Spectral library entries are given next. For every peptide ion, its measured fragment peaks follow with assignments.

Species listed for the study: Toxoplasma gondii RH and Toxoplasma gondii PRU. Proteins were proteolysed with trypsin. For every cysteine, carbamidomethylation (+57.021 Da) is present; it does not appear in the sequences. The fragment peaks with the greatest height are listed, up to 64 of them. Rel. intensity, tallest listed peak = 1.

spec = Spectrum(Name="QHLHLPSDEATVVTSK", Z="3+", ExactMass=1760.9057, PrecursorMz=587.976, data={129.103: (0.17, "y1-18"), 136.076: 0.20, 175.120: 0.10, 234.145: (0.11, "y2"), 242.150: 0.08, 249.159: 0.20, 251.150: 0.06, 300.119: (0.09, "int PSD"), 335.194: (0.18, "y3"), 359.242: 0.09, 434.265: (0.20, "y4"), 447.228: 0.14, 450.725: 0.06, 456.225: (0.18, "b8-17^2"), 471.245: 0.09, 496.299: 0.20, 499.245: (0.59, "b4-17"), 509.283: 0.15, 516.269: (0.06, "b4"), 519.290: 0.18, 533.330: (0.14, "y5"), 555.772: (0.06, "b10-18^2"), 567.284: (0.10, "y11^2"), 604.330: 0.07, 612.328: (0.53, "b5-17"), 614.808: 0.06, 615.308: (0.11, "b11^2"), 620.341: 0.10, 622.368: 0.16, 624.362: 0.19, 634.374: (0.33, "y6"), 640.268: 1.00, 658.297: 0.16, 666.359: 0.11, 692.375: 0.40, 699.370: 0.11, 705.416: (0.09, "y7"), 717.393: 0.38, 733.374: 0.14, 735.381: 0.30, 744.376: 0.09, 753.349: 0.26, 757.896: 0.09, 762.337: 0.15, 765.409: 0.07, 782.424: 0.54, 821.410: 0.11, 834.452: (0.10, "y8"), 836.391: 0.22, 841.452: 0.10, 854.403: 0.24, 861.460: 0.24, 866.450: 0.30, 875.420: 0.11, 882.112: 0.09, 893.443: 0.15, 910.458: (0.38, "b8-18"), 946.455: 0.23, 949.482: (0.13, "y9"), 972.486: 0.13, 1011.512: 0.18, 1036.511: (0.42, "y10"), 1049.494: 0.37, 1098.538: 0.25})
Confidence: 0.99

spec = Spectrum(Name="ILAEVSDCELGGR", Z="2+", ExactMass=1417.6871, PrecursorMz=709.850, data={136.076: 0.03, 199.181: (0.05, "a2"), 201.087: (0.02, "int AE"), 227.176: (0.05, "b2"), 289.162: (0.02, "y3"), 298.212: (0.02, "b3"), 299.140: 0.04, 314.171: (0.02, "int LAE"), 355.198: 0.02, 402.246: (0.03, "y4"), 413.239: (0.01, "int LAEV"), 427.255: (0.02, "b4"), 490.198: 0.01, 531.288: (0.01, "y5"), 674.299: (0.01, "y6-17"), 691.320: (0.24, "y6"), 733.353: 0.04, 743.403: 0.01, 806.344: (0.10, "y7"), 846.434: 0.03, 893.379: (0.66, "y8"), 974.443: (0.02, "y9-18"), 992.447: (0.46, "y9"), 1090.526: 0.08, 1103.473: (0.08, "y10-18"), 1121.487: (0.35, "y10"), 1151.539: 0.02, 1192.528: (1.00, "y11"), 1305.601: (0.07, "y12")})
Confidence: 0.99

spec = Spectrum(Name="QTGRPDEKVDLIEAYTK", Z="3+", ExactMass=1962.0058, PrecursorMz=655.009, data={129.103: (0.10, "y1-18"), 136.076: (0.04, "imm. Y"), 147.113: (0.04, "y1"), 240.135: 0.04, 248.161: (0.10, "y2"), 314.171: (0.04, "int IEA"), 319.158: (0.04, "b6-18^2"), 411.224: (0.13, "y3"), 426.209: (0.13, "b4-17"), 438.721: 0.04, 443.239: (0.05, "b4"), 447.725: (0.24, "b8-18^2"), 471.241: 0.06, 477.751: 0.03, 482.262: (0.23, "y4"), 483.755: 0.03, 488.749: 0.21, 497.258: (0.20, "b9-18^2"), 506.266: (0.11, "b9^2"), 542.283: 0.07, 545.768: 0.04, 555.267: (0.25, "b10-17^2"), 558.301: 0.07, 563.779: (0.06, "b10^2"), 588.798: 0.04, 590.278: 0.31, 593.295: (0.09, "y5-18"), 597.808: 0.13, 606.321: 0.06, 611.306: (0.42, "y5"), 638.290: (0.44, "b6-17"), 643.000: 0.03, 645.843: 0.07, 649.006: (0.20, "prec-18^3"), 667.852: (0.06, "b12-18^2"), 673.345: 0.04, 683.348: 0.11, 705.354: 0.05, 711.353: 0.07, 720.360: 0.04, 724.390: (0.41, "y6"), 732.378: (0.08, "b13-18^2"), 739.338: 0.14, 767.331: (0.59, "b7-17"), 767.893: (0.08, "b14-18^2"), 784.363: (0.45, "b7"), 801.385: 0.12, 812.419: 0.05, 824.426: 0.04, 837.471: (0.40, "y7"), 867.447: 0.10, 877.432: 0.07, 895.428: (0.35, "b8-17"), 912.456: (0.32, "b8"), 917.976: (0.14, "y16^2"), 934.479: (0.11, "y8-18"), 952.499: (1.00, "y8"), 975.484: 0.17, 1030.497: 0.07, 1051.562: (0.34, "y9"), 1066.494: 0.20, 1070.496: 0.14, 1095.547: 0.18, 1109.524: (0.12, "b10-17")})
Confidence: 0.99